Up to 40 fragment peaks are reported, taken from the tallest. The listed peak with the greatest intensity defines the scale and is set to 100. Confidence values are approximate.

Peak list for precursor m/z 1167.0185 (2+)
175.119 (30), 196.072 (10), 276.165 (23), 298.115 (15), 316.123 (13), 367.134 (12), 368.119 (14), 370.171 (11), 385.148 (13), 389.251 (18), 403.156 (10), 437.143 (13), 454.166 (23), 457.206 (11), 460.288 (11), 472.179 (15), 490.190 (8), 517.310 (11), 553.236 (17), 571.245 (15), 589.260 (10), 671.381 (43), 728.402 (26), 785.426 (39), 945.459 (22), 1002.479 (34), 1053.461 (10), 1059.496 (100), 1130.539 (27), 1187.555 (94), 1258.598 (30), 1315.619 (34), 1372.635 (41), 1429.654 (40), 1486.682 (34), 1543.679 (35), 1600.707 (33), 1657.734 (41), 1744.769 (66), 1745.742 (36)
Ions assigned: 175.12: y(1), 276.17: y(2), 389.25: y(3), 460.29: y(4), 517.31: y(5), 671.38: y(7), 728.40: y(8), 785.43: y(9), 945.46: y(10), 1002.48: y(11), 1059.50: y(12), 1130.54: y(13), 1187.56: y(14), 1258.60: y(15), 1315.62: y(16), 1372.64: y(17), 1429.65: y(18), 1486.68: y(19), 1543.68: y(20), 1600.71: y(21), 1657.73: y(22), 1744.77: y(23), 316.12: b(5), 403.16: b(6), 490.19: b(7), 589.26: b(8), 298.12: b(5)-H2O, 385.15: b(6)-H2O, 472.18: b(7)-H2O, 571.25: b(8)-H2O
Peptide call: SGGGGSSVSGGGGGGGAGAGGC(+57.02)GGPGGALTR, probability 0.99
Molecular formula: C88H145N35O38S
Precursor error: +0.6 ppm
Cleavages seen: 25 of 30
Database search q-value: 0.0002

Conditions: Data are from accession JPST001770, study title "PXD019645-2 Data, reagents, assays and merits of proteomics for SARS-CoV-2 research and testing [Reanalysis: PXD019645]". Digestion of the proteins employed trypsin. Instrument used: Orbitrap Fusion Lumos.